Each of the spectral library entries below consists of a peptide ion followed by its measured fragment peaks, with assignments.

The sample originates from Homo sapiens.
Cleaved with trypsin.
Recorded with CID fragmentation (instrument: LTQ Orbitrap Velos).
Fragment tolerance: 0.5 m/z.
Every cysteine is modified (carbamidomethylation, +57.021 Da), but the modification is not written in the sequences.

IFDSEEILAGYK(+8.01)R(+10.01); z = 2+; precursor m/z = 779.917
321.4/5 "y(2)",
443.2/7,
461.2/8,
484.5/9 "y(8)^2+ or y(3)",
540.3/8,
541.2/60 "y(4)",
542.3/8 "y(4) isotope",
556.2/6,
574.3/10 "b(5)-H2O",
592.3/44 "y(10)^2+ or b(5)",
594.4/6 "y(5)-H2O",
608.4/8,
611.3/8,
612.3/89 "y(5)",
613.3/13 "y(5) isotope",
641.3/6,
649.6/13,
650.3/12 "y(11)^2+",
657.5/6,
685.4/5,
687.4/5,
703.4/11,
704.4/7,
714.2/11,
721.3/11 "b(6)",
722.5/7 "b(6) isotope",
723.5/45 "y(12)^2+",
724.4/14,
725.4/100 "y(6)",
726.4/22 "y(6) isotope",
740.7/5,
800.4/5,
816.4/9 "b(7)-H2O",
824.6/5,
834.4/14 "b(7)",
835.4/6 "b(7) isotope",
836.5/5,
837.5/12,
838.5/64 "y(7)",
839.6/12 "y(7) isotope",
846.6/7,
872.6/6,
879.0/7,
881.3/6,
882.0/11,
946.2/16,
947.2/12,
949.6/7 "y(8)-H2O",
966.5/14,
967.5/50 "y(8)",
968.5/16 "y(8) isotope",
1015.6/5,
1019.6/28,
1020.5/16,
1033.1/7,
1055.1/30,
1055.9/12,
1056.5/7,
1096.5/16 "y(9)",
1183.5/21 "y(10)",
1184.6/9 "y(10) isotope",
1297.8/5,
1298.6/31 "y(11)",
1299.6/21 "y(11) isotope"
Match probability: 0.99

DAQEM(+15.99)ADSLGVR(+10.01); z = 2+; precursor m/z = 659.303
341.2/60 "y(3)",
388.2/24,
444.2/16 "b(4)",
454.3/31 "y(4)",
515.0/13,
525.4/29,
540.3/13,
541.2/72 "y(5)",
543.4/12,
548.4/22,
556.4/21,
557.3/96,
564.2/14,
566.1/60 "y(10)^2+",
566.8/23,
573.1/19 "b(5)-H2O",
574.2/29 "b(5)-NH3",
591.0/35 "b(5)",
592.1/12 "b(5) isotope",
592.9/20,
597.0/16,
597.7/15,
601.5/13,
602.5/38,
606.6/40,
611.4/17,
615.4/14,
616.4/12,
618.5/15,
624.1/62,
626.4/20,
627.3/55,
628.5/27,
630.7/22,
631.5/17,
632.1/27,
632.7/14,
676.4/12,
726.4/12,
727.4/100 "y(7)",
728.3/22 "y(7) isotope",
744.5/19,
745.4/44,
746.4/26,
752.3/12,
753.7/13,
760.4/12,
777.3/13 "b(7)",
815.2/14,
834.7/12,
846.3/11 "b(8)-H2O",
873.4/17,
874.4/80 "y(8)",
875.3/24 "y(8) isotope",
915.5/17,
916.4/18,
960.3/13 "b(9)-NH3",
977.2/17 "b(9)",
978.3/17,
1002.3/12,
1003.3/74 "y(9)",
1004.4/25 "y(9) isotope",
1133.4/15 "b(11)",
1134.4/15
Match probability: 0.99